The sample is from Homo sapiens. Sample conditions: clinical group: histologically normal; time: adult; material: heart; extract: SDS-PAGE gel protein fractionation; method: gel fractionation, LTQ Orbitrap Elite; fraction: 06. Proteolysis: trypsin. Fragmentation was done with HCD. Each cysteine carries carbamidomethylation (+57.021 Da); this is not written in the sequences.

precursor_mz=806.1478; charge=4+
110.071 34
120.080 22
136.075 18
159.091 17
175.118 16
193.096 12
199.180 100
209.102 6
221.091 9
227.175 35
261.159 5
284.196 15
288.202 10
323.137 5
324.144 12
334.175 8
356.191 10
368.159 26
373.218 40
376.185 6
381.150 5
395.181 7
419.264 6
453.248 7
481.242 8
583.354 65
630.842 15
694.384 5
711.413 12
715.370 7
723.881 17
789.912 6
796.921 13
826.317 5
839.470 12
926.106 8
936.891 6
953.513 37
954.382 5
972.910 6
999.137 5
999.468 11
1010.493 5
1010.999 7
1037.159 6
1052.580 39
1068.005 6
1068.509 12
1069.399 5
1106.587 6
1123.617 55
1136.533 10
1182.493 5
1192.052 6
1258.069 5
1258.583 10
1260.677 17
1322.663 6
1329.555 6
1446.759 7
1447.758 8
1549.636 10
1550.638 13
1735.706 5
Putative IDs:
1. ILGYFLDQHDSEELDWHAVNQQPIPTR - 99%
Modifications: none; Formula: C145H213N39O45; Monoisotopic mass: 3220.5578 Da; Matched intensity: 84%; Bonds covered: 16 of 26; Taxon: Homo sapiens; Order not fixed by the main ion series: Y4-L6, D7-Q8, S11-D15, P23-I24, P25-T26
Annotated peaks: 175.118 = y1 | 373.218 = y3 | 583.354 = y5 | 711.413 = y6 | 839.470 = y7 | 953.513 = y8 | 1052.580 = y9 | 1123.617 = y10 | 1260.677 = y11 | 630.842 = y11++ | 1446.759 = y12 | 723.881 = y12++ | 1010.493 = y17++ | 1068.005 = y18++ | 1136.533 = y19++ | 1258.069 = y21++ | 999.137 = y25+++ | 227.175 = b2 | 284.196 = b3 | 1192.052 = b20++ | 356.191 = y3-NH3 | 694.384 = y6-NH3 | 1106.587 = y10-NH3 | 715.370 = y12-NH3++ | 199.180 = a2 | 193.096 = GY-CO internal | 209.102 = HA internal | 221.091 = GY internal | 261.159 = FL internal | 324.144 = WH internal | 334.175 = LGY internal | 368.159 = GYF internal | 376.185 = FLD internal | 381.150 = DQH internal | 395.181 = WHA internal | 481.242 = LGYF internal | 110.071 = imm H | 120.080 = imm F | 136.075 = imm Y | 159.091 = imm W | 999.468 = y25+++ M+1 | 1010.999 = y17++ M+1 | 1068.509 = y18++ M+1 | 1447.758 = y12 M+1